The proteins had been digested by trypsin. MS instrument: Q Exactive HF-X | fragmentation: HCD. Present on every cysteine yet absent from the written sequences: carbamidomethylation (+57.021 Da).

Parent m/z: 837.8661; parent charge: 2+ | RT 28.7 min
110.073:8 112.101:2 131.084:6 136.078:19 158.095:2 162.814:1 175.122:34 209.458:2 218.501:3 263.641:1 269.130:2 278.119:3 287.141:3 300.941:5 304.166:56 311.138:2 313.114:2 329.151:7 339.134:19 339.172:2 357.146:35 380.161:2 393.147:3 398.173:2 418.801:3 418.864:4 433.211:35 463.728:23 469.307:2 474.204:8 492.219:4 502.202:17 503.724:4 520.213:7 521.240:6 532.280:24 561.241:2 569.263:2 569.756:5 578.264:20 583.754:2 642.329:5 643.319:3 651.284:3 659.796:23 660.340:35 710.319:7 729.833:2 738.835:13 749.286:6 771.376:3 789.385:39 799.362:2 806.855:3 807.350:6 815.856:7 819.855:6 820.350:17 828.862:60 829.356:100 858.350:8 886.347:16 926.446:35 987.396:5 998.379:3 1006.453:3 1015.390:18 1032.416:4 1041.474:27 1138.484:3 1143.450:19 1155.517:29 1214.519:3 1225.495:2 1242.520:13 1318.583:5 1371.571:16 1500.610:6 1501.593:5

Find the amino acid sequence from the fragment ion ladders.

Converting the precursor at m/z 837.8661 (2+) to neutral mass gives 1673.718 Da.

y series, C-terminal residue first, counted from water plus a proton (19.018):
y1 175.122: +156.104 = R
y2 304.166: +129.044 = E
y3 433.211: +129.045 = E
y4 532.280: +99.069 = V
y5 660.340: +128.060 = Q
y6 789.385: +129.045 = E
y7 926.446: +137.061 = H
y8 1041.474: +115.028 = D
y9 1155.517: +114.043 = N
y10 1318.583: +163.066 = Y
Remaining mass between the last y ion and MH+: 356.14 = a stretch of undetermined residues

Series: b; read from: N-terminus; start: a proton (1.007):
b ion 357.146: +356.139 = a stretch of undetermined residues
b ion 520.213: +163.067 = Y
b ion 749.286: +229.073 = a gap, perhaps D + N
b ion 886.347: +137.061 = H
b ion 1015.390: +129.043 = E
b ion 1143.450: +128.060 = Q
b ion 1242.520: +99.070 = V
b ion 1371.571: +129.051 = E
b ion 1500.610: +129.039 = E
Taking water and the last b ion from MH+ leaves 156.10 = R

Together the steps give {356.139}YNDHEQVEER, with each open stretch written as its mass.

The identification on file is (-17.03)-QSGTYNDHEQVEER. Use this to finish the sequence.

356.139 Da is (-17.03)-QSGT, whose residues add up to 356.133.
Peptide mass: 1673.692 Da (calculated).

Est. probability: 99%
What each peak is: {"Imm-H": 110.073, "Imm-Y": 136.078, "y(1)-NH3": 158.095, "y(1)": 175.122, "int. YN": 278.119, "y(2)-NH3": 287.141, "y(2)": 304.166, "a(4)": 329.151, "b(4)-H2O": 339.134, "b(4)": 357.146, "int. YND": 393.147, "y(3)": 433.211, "y(7)²⁺": 463.728, "a(5)": 492.219, "b(5)-H2O": 502.202, "b(5)": 520.213, "y(8)²⁺": 521.240, "y(4)": 532.280, "y(9)-H2O²⁺": 569.263, "y(9)²⁺": 578.264, "y(5)-H2O": 642.329, "y(5)-NH3": 643.319, "y(10)-NH3²⁺": 651.284, "y(10)²⁺": 659.796, "y(5)": 660.340, "y(11)²⁺": 710.319, "y(12)-H2O²⁺": 729.833, "y(12)²⁺": 738.835, "b(7)": 749.286, "y(6)-H2O": 771.376, "y(6)": 789.385, "p-H2O²⁺": 828.862, "p-NH3²⁺": 829.356, "a(8)": 858.350, "b(8)": 886.347, "y(7)": 926.446, "a(9)": 987.396, "b(9)": 1015.390, "y(8)": 1041.474, "y(9)-NH3": 1138.484, "b(10)": 1143.450, "y(9)": 1155.517, "a(11)": 1214.519, "b(11)-NH3": 1225.495, "b(11)": 1242.520, "y(10)": 1318.583, "b(12)": 1371.571, "b(13)": 1500.610}